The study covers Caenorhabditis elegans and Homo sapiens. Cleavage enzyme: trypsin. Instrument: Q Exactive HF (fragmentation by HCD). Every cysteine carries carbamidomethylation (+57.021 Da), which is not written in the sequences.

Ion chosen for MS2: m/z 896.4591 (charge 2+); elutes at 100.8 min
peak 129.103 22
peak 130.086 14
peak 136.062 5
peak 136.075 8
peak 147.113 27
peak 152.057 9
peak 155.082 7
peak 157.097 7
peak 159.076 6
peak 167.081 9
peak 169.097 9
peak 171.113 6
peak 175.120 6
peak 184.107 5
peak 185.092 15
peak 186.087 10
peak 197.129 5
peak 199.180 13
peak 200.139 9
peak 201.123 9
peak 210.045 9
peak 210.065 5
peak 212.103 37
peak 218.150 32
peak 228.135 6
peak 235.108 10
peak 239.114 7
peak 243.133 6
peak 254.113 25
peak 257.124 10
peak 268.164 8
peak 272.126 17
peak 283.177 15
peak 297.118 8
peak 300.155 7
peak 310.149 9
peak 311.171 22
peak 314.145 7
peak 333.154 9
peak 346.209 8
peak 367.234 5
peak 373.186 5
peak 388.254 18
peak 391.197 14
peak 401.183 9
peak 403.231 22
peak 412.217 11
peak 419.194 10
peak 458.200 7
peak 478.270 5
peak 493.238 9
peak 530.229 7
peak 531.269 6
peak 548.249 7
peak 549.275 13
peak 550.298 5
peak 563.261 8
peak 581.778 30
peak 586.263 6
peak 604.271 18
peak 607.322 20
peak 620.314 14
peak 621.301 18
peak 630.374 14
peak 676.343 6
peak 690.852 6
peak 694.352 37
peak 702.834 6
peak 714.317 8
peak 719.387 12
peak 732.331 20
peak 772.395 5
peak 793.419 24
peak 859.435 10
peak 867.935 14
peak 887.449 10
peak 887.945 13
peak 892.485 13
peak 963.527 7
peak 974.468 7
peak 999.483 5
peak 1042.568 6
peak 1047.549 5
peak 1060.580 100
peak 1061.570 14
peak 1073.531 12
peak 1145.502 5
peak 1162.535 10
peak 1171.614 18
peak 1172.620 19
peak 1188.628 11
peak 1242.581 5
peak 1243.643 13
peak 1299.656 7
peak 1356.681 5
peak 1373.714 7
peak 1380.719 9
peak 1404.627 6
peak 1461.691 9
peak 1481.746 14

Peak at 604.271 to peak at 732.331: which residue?
The spacing comes out at 128.060. That corresponds to glutamine (Q), residue mass 128.059.

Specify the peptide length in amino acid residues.
The peptide is 19 residues long.

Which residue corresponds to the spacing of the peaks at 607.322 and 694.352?
A residue mass of 87.032, that of serine (S), matches the observed gap of 87.030.

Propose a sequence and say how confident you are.
PSSFGQQPAVVSGFGGAAK [99%]

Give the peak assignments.
147.113 (y1 +K), 218.150 (y2 +A), 346.209 (y4 +GA), 403.231 (y5 +G), 550.298 (y6 +F), 607.322 (y7 +G), 694.352 (y8 +S), 793.419 (y9 +V), 892.485 (y10 +V), 963.527 (y11 +A), 1060.580 (y12 +P), 1188.628 (y13 +Q), 1373.714 (y15 +GQ), 185.092 (b2 +PS), 272.126 (b3 +S), 419.194 (b4 +F), 604.271 (b6 +GQ), 732.331 (b7 +Q), 999.483 (b10 +PAV), 129.103 (y1-H2O), 130.086 (y1-NH3), 200.139 (y2-H2O), 201.123 (y2-NH3), 676.343 (y8-H2O), 1042.568 (y12-H2O), 1171.614 (y13-NH3), 1299.656 (y14-NH3), 1356.681 (y15-NH3), 167.081 (b2-H2O), 254.113 (b3-H2O), 401.183 (b4-H2O), 458.200 (b5-H2O), 586.263 (b6-H2O), 714.317 (b7-H2O), 157.097 (a2), 391.197 (a4), 887.449 (p-H2O^2), 887.945 (p-NH3^2), 169.097 (int(PA)), 171.113 (int(AV)), 186.087 (int(GQ)), 235.108 (int(SF)), 257.124 (int(QQ)), 268.164 (int(PAV)), 314.145 (int(GQQ)), 333.154 (int(FGQ)), 367.234 (int(PAVV)), 1172.620 (y13-NH3+i)

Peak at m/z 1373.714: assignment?
m/z 1373.714 corresponds to y15, i.e. the last 15 residues (GQQPAVVSGFGGAAK), charge 1+.

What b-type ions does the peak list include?
b2, b3, b4, b6, b7 and b10.

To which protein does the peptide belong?
ATP-dependent RNA helicase glh-4 (glh-4, O76743, Caenorhabditis elegans), residues 206 to 224.

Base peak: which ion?
The annotation at m/z 1060.580 is y12, which stands for the last 12 residues (PAVVSGFGGAAK), charge 1+.